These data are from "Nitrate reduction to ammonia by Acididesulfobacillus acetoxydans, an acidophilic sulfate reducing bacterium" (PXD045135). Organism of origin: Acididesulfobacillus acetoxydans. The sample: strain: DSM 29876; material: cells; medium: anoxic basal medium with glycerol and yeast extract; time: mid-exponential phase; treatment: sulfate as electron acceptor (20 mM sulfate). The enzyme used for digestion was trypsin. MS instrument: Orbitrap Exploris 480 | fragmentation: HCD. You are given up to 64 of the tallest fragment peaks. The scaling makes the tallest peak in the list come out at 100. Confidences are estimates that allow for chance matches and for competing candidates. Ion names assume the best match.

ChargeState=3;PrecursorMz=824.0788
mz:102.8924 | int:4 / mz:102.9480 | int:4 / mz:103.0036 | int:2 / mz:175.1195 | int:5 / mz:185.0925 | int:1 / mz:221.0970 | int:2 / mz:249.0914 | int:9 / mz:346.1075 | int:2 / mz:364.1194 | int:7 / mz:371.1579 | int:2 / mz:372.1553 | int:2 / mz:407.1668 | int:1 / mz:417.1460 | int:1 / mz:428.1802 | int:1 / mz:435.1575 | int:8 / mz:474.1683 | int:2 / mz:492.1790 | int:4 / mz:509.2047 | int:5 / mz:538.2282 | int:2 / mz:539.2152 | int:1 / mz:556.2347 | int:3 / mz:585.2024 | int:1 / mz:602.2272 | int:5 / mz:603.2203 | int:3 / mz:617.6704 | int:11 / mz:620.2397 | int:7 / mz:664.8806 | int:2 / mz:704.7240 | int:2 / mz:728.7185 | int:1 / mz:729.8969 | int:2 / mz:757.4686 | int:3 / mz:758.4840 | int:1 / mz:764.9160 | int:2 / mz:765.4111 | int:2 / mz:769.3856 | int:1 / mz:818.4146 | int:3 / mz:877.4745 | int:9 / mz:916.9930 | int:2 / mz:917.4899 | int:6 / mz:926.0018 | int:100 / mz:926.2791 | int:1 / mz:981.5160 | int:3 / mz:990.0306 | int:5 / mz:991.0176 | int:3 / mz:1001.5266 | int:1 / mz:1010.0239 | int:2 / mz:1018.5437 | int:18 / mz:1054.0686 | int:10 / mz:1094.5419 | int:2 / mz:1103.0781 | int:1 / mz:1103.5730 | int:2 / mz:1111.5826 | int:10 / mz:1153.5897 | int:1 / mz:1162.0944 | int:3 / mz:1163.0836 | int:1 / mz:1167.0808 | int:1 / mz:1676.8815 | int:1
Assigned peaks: 175.1195 = y1 +R, 757.4686 = y7, 664.8806 = y12^2, 764.9160 = y14^2 +AE, 877.4745 = y16^2 +PQ, 926.0018 = y17^2 +P, 990.0306 = y18^2 +Q, 1018.5437 = y19^2 +G, 1054.0686 = y20^2 +A, 1111.5826 = y21^2 +D, 1162.0944 = y22^2 +T, 249.0914 = b2 +M[Oxidation]T, 364.1194 = b3 +D, 435.1575 = b4 +A, 492.1790 = b5 +G, 620.2397 = b6 +Q, 916.9930 = y17-H2O^2, 917.4899 = y17-NH3^2, 981.5160 = y18-NH3^2, 1010.0239 = y19-NH3^2, 1153.5897 = y22-NH3^2, 185.0925 = b2-CH4SO, 346.1075 = b3-H2O, 371.1579 = b4-CH4SO, 417.1460 = b4-H2O, 428.1802 = b5-CH4SO, 474.1683 = b5-H2O, 602.2272 = b6-H2O, 603.2203 = b6-NH3, 221.0970 = a2, 818.4146 = precursor-NH3^3, 372.1553 = internal DAGQ, 765.4111 = y14^2 iso1
Peptide candidates:
* M[Oxidation]TDAGQPPQAEATRQDVLGANKR (very strong)
Elemental formula: C100H168N34O37S; Calculated mass: 2469.2030 Da; Mass error: +4.7 ppm; Cleavages seen: 11 of 22; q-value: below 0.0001; Source protein: Glycoside hydrolase superfamily (DEACI_0510, A0A8S0XAI4); Neutral mass: 2469.215 Da